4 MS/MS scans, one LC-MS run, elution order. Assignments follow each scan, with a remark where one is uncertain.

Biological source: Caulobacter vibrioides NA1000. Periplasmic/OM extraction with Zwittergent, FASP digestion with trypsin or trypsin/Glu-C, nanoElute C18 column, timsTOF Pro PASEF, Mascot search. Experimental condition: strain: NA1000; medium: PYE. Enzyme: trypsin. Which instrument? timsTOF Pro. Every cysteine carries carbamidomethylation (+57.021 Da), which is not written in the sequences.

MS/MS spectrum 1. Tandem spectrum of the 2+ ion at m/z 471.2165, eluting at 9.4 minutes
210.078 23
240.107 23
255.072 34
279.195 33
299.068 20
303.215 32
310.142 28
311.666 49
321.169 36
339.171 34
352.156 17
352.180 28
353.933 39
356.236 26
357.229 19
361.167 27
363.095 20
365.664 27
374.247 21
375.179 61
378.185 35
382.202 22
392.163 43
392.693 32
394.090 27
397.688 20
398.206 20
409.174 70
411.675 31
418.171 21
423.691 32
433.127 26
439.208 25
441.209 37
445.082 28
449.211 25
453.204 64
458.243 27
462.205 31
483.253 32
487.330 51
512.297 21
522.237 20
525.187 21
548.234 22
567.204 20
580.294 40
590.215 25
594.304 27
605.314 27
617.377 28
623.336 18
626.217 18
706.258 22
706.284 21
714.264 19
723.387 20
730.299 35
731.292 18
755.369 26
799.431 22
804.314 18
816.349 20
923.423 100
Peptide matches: unknown

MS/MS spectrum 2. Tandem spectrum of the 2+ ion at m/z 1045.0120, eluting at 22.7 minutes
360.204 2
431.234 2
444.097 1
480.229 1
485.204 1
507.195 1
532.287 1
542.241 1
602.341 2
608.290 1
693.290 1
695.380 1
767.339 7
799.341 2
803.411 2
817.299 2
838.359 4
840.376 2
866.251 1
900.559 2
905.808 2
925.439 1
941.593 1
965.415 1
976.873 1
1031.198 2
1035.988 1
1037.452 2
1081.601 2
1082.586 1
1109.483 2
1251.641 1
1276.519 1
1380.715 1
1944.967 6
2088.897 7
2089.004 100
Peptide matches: not identified

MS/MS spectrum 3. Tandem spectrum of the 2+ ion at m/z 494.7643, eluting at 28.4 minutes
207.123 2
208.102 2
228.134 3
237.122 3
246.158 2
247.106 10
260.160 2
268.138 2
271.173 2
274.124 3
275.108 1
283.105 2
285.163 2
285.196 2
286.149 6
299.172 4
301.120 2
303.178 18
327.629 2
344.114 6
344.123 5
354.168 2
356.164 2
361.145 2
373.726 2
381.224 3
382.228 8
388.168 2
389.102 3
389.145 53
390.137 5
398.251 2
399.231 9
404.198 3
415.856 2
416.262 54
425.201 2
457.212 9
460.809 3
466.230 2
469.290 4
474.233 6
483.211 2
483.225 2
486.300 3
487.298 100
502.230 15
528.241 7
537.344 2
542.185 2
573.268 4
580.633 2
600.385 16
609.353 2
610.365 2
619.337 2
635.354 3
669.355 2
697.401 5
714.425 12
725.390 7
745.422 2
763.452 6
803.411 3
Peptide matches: unknown

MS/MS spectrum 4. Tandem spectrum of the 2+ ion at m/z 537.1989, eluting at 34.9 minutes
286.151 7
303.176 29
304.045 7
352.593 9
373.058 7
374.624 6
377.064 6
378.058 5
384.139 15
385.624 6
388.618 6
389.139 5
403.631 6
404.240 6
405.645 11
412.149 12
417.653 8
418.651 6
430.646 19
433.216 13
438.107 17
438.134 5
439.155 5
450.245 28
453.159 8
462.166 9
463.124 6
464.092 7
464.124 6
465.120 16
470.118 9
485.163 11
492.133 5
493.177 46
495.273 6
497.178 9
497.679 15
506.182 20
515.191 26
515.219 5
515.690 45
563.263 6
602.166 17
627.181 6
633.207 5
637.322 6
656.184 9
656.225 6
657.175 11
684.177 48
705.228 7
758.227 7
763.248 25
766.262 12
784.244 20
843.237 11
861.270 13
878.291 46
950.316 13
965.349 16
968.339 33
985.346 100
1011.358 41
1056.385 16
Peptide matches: not identified